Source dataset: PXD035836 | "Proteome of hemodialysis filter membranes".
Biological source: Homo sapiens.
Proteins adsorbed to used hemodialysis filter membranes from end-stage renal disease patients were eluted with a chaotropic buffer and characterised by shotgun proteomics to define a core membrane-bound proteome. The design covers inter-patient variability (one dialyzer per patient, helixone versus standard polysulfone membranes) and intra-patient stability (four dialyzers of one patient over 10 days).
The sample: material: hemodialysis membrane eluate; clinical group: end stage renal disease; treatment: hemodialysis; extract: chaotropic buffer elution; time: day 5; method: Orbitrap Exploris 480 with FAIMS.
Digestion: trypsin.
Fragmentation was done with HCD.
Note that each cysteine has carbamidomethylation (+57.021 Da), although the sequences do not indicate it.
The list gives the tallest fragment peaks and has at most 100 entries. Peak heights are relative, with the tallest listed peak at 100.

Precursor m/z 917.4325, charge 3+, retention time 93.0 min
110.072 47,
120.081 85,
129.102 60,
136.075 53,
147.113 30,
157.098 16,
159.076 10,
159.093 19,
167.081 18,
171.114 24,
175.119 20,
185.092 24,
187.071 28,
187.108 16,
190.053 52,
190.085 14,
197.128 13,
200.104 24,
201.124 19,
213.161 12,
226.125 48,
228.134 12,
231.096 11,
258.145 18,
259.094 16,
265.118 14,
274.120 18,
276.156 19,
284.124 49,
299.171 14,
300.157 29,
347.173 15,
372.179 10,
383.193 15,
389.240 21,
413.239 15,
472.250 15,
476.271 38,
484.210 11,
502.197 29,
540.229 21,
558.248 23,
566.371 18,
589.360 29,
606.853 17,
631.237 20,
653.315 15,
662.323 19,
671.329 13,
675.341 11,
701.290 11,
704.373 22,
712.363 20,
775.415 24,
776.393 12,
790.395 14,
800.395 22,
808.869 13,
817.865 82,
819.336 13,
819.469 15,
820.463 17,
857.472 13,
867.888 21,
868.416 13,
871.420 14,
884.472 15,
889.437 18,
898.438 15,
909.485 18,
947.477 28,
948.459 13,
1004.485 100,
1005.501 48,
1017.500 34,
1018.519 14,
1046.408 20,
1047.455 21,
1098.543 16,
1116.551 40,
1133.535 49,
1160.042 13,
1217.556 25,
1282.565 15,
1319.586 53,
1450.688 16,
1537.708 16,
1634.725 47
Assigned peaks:
ion	m/z
y1 +K	147.113
y2 +E	276.156
y3 +I	389.240
y4 +S	476.271
y5 +L	589.360
y6 +D	704.373
y7 +A	775.415
y9 +GD	947.477
y10 +G	1004.485
y11 +E	1133.535
y13 +GE	1319.586
y16 +PSM	1634.725
y16^2	817.865
b2 +EE	259.094
b3 +L	372.179
b5 +GE	558.248
b6 +L	671.329
b8 +FA	889.437
b9 +Q	1017.500
b10 +V	1116.551
y1-18	129.102
y2-18	258.145
y16-18^2	808.869
b5-18	540.229
b6-18	653.315
b7-18	800.395
b8-18	871.420
b10-18	1098.543
a2	231.096
internal-PS-28	157.098
internal-GE-28	159.076
internal-PS-18	167.081
internal-LG	171.114
internal-PS	185.092
internal-GE	187.071
internal-VP	197.128
internal-AQ	200.104
internal-LS	201.124
internal-QV	228.134
internal-AQV	299.171
internal-ELG	300.157
internal-FAQ	347.173
internal-LGEL	413.239
internal-PSMGE	502.197
internal-PSMGEE	631.237
immonium F	120.081
Top hit: EELGELFAQVPSMGEEGGDADLSIEK
Reliability: 99%
Mods: none
Monoisotopic mass: 2749.2640 Da
Intensity explained: 60%
Bonds covered: 18 of 25
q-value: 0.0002
Stretches of unproven order: G4-E5, F7-A8, P11-M13, G14-E15, G18-D19